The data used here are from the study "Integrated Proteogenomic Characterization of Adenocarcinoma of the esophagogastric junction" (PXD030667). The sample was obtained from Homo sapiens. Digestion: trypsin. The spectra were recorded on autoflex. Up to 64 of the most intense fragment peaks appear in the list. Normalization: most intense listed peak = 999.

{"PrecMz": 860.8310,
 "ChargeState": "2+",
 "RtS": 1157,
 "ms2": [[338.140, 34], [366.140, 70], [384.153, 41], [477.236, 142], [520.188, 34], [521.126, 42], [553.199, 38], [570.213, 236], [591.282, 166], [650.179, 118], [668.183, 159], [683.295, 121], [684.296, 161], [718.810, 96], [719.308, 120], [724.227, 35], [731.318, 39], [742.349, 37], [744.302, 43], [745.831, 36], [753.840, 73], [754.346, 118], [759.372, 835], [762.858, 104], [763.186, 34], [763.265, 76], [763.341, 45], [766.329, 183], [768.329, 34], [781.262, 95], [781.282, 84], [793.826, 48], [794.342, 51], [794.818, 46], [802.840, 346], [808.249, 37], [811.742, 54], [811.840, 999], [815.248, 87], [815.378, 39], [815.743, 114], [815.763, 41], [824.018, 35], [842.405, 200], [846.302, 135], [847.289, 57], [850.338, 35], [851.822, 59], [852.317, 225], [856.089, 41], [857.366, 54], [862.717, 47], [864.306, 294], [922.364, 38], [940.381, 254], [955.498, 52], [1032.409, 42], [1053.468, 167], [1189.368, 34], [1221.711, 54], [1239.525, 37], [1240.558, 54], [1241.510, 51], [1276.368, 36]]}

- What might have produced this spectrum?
  EGS[+79.9663]QGELT[+79.9663]PANSQSR - very strong, 99%

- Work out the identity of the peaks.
  811.840 parent-H3PO4²⁺
759.372 y7
864.306 b8-H3PO4
940.381 y8
570.213 b6-H3PO4
852.317 parent-NH3²⁺
842.405 y8-H3PO4
1053.468 y9
591.282 y5
684.296 y12²⁺
668.183 b6
477.236 y4
683.295 b7-H3PO4
719.308 y13-H3PO4²⁺ M+1
650.179 b6-H2O
718.810 y13-H3PO4²⁺
781.282 b7
763.265 b7-H2O
851.822 parent-H2O²⁺
955.498 y9-H3PO4
1032.409 b10-H3PO4
521.126 b5-H2O
384.153 b4-H3PO4
922.364 y8-H2O
742.349 y7-NH3
1239.525 y11

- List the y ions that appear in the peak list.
  y4, y5, y7, y8, y9, y11 and y12.